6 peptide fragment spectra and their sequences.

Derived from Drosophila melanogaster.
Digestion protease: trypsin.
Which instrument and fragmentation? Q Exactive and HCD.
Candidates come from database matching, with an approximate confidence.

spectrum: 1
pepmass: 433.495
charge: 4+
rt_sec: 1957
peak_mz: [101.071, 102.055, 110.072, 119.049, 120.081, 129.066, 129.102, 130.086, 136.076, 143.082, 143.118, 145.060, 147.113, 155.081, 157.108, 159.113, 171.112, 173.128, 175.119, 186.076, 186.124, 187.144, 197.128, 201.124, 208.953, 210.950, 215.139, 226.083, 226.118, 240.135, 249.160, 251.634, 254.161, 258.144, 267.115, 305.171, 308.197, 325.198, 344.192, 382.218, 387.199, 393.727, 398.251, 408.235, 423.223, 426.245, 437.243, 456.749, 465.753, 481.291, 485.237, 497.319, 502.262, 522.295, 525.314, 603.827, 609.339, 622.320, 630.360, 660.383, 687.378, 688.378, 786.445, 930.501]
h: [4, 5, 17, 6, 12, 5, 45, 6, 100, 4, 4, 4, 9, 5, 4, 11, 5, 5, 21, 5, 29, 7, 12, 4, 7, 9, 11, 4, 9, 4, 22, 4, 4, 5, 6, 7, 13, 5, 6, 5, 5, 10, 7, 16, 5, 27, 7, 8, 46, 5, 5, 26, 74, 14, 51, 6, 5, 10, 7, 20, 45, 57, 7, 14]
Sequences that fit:
1) RPATVYIGSVGKPTER, probability 99%
Monoisotopic mass: 1729.9475 Da | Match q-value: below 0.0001
Peak annotations: 136.076 Imm-Y, 502.262 y4, 688.378 b6, 525.314 b5, 465.753 y9^2, 687.378 y6, 186.124 int GK, 426.245 b4, 497.319 a5, 175.119 y1, 660.383 a6, 408.235 b4-H2O, 930.501 y9, 522.295 y10^2, 393.727 y7^2, 456.749 y9-H2O^2, 630.360 y5, 786.445 y7, 398.251 a4, 437.243 y8^2, 344.192 y6^2, 603.827 y11^2, 258.144 int IGS, 102.055 Imm-E, 171.112 int IG, 387.199 y3-H2O, 485.237 y4-NH3, 325.198 b3, 173.128 int TV-CO, 143.118 int IG-CO, 201.124 int TV, 254.161 b2, 251.634 y4^2, 157.108 y1-H2O, 145.060 int GS, 240.135 int IGS-H2O

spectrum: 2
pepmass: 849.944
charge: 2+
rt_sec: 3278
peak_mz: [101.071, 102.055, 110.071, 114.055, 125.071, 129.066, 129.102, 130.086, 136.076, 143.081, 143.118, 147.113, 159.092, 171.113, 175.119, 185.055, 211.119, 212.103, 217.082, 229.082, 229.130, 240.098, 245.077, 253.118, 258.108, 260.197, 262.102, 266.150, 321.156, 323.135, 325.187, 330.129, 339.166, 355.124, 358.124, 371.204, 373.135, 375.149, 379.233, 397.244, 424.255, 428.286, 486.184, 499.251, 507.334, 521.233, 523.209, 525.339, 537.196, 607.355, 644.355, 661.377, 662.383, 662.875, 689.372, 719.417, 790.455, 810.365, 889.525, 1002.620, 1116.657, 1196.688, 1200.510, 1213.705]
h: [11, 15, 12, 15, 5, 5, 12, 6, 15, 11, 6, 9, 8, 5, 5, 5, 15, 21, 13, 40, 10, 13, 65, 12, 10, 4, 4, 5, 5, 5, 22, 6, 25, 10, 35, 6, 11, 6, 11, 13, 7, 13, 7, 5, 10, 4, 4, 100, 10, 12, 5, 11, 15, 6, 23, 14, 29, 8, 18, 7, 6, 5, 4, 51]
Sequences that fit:
1) (ac)-ADEQPNLVAGHPPALK, probability 99%
Monoisotopic mass: 1697.8737 Da | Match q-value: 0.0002 | Taxon: Drosophila melanogaster
Peak annotations: 525.339 y5, 245.077 int DE, 1213.705 y12, 229.082 b2, 358.124 b3, 790.455 y8, 325.187 int PNL, 212.103 int PN, 889.525 y9, 102.055 Imm-E, 114.055 b1, 719.417 y7, 428.286 y4, 240.098 int EQ-H2O, 217.082 int DE-CO, 607.355 y12^2, 110.071 Imm-H, 129.102 y1-H2O, 101.071 Imm-Q, 373.135 int DEQ, 379.233 int PPAL, 258.108 int EQ, 355.124 int DEQ-H2O, 147.113 y1, 810.365 b7, 486.184 b4, 424.255 int PNLV, 1116.657 y11, 143.118 int VA-CO, 130.086 y1-NH3, 662.875 y13-NH3^2, 330.129 a3, 171.113 int VA, 266.150 int PPA, 129.066 int AG, 1196.688 y12-NH3, 260.197 y2

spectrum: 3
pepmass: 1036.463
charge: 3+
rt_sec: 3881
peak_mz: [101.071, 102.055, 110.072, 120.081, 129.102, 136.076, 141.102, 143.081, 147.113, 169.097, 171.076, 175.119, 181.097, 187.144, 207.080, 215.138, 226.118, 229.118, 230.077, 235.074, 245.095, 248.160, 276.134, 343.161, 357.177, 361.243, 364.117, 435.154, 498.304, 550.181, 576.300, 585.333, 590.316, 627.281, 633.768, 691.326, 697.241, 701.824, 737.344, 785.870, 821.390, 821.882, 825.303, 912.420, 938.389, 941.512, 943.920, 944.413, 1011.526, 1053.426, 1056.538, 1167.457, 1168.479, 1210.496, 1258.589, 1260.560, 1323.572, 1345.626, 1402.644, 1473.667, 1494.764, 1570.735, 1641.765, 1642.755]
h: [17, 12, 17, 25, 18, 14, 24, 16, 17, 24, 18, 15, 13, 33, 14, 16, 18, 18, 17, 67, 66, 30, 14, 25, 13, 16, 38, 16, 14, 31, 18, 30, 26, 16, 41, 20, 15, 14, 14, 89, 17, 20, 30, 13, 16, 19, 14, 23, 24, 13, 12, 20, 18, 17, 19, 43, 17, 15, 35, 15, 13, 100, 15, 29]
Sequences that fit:
1) M(ox)SEADFQLDNVEAAPAGSSDDNELSHITK, probability 99%
Monoisotopic mass: 3106.3673 Da | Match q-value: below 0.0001 | Taxon: Drosophila melanogaster
Peak annotations: 1570.735 y15, 785.870 y15^2, 235.074 b2, 364.117 b3, 1402.644 y13, 187.144 int IT-CO, 550.181 b5, 825.303 b7, 585.333 y5, 248.160 y2, 120.081 Imm-F, 343.161 int LDN, 169.097 int AP, 141.102 int AP-CO, 1167.457 b10, 1258.589 y11, 941.512 y8, 226.118 int PAG, 171.076 b2-CH4SO, 229.118 int LD, 129.102 y1-H2O, 110.072 Imm-H, 147.113 y1, 230.077 int DN, 101.071 Imm-Q, 821.390 y16^2, 215.138 int IT, 361.243 y3, 143.081 int AA, 938.389 b8, 435.154 b4, 1345.626 y12, 1473.667 y14, 1641.765 y16, 697.241 b6, 498.304 y4, 276.134 int FQ, 207.080 a2, 701.824 y13^2, 737.344 y14^2, 912.420 y18-H2O^2, 1053.426 b9, 357.177 int QLD, 102.055 Imm-E, 1056.538 y9

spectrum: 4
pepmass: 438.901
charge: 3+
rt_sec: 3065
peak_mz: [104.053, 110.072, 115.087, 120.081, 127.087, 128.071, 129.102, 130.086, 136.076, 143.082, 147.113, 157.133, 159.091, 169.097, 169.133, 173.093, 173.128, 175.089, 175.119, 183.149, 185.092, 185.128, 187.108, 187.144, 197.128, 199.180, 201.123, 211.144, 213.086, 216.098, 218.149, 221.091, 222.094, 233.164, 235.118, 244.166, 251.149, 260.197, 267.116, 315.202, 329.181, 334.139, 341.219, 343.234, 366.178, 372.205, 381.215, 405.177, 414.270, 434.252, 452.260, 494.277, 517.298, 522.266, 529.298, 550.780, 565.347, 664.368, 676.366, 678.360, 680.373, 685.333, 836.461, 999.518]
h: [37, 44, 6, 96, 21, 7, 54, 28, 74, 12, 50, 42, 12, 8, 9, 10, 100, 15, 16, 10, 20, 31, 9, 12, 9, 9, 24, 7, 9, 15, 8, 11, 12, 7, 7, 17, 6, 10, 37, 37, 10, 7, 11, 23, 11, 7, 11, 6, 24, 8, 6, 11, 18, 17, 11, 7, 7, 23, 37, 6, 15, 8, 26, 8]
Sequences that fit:
1) LAMYGVDLHPAK, probability 99%
Monoisotopic mass: 1313.6802 Da | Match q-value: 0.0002
Peak annotations: 136.076 Imm-Y, 129.102 y1-H2O, 147.113 y1, 110.072 Imm-H, 157.133 a2, 315.202 y3, 104.053 Imm-M, 185.128 b2, 130.086 y1-NH3, 836.461 y8, 201.123 y2-NH3, 680.373 y6, 366.178 int DLH, 381.215 y7-H2O^2, 434.252 y4-H2O, 218.149 y2, 999.518 y9, 565.347 y5, 452.260 y4

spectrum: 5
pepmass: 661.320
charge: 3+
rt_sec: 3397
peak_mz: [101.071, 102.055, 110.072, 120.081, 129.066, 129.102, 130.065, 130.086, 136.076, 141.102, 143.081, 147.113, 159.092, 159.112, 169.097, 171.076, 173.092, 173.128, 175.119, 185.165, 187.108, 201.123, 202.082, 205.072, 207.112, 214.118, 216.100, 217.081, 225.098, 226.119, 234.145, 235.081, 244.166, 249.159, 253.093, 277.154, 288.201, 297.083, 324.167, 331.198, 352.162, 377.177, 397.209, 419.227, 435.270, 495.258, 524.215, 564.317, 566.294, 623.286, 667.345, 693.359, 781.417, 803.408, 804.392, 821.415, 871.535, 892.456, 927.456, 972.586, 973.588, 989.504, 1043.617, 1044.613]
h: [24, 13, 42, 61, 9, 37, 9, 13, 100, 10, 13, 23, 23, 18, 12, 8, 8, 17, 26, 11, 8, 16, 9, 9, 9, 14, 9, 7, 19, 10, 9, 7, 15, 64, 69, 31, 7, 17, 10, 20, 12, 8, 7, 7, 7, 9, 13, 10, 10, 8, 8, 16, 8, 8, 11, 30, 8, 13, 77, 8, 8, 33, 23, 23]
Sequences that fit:
1) VNYM(ox)VQQNPAQEEFIR, probability 99%
Monoisotopic mass: 1980.9364 Da | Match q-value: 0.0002 | Taxon: Drosophila melanogaster
Peak annotations: 136.076 Imm-Y, 120.081 Imm-F, 989.504 y8, 821.415 y6, 175.119 y1, 101.071 Imm-Q, 693.359 y5, 214.118 b2, 102.055 Imm-E, 892.456 y7, 524.215 b4, 804.392 y6-NH3, 564.317 y4, 495.258 y8^2, 377.177 b3, 623.286 b5, 803.408 y6-H2O, 435.270 y3, 288.201 y2

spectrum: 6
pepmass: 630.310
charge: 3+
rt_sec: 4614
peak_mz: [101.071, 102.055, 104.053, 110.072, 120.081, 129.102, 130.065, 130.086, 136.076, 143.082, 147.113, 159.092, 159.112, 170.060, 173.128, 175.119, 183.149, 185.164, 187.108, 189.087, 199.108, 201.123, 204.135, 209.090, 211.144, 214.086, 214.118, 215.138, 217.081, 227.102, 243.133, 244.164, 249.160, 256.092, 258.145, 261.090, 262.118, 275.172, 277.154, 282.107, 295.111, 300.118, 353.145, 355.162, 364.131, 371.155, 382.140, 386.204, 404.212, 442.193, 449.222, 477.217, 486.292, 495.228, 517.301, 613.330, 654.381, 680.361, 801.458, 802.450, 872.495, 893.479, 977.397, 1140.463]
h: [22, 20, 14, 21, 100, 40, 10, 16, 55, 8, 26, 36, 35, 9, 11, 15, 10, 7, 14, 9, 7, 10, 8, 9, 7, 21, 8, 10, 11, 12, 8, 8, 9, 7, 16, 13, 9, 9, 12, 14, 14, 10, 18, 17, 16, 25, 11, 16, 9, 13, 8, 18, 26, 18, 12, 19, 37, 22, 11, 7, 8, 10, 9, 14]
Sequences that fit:
1) FM(ox)SIPEQFNVYLEQK, probability 99%
Monoisotopic mass: 1887.9077 Da | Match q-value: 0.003
Peak annotations: 120.081 Imm-F, 136.076 Imm-Y, 129.102 y1-H2O, 147.113 y1, 680.361 y5, 101.071 Imm-Q, 102.055 Imm-E, 477.217 b4-H2O, 495.228 b4, 355.162 int PEQ, 258.145 y2-NH3, 386.204 y3-H2O, 364.131 b3-H2O, 130.086 y1-NH3, 295.111 b2, 104.053 Imm-M, 517.301 y4, 382.140 b3, 893.479 y7, 275.172 y2, 404.212 y3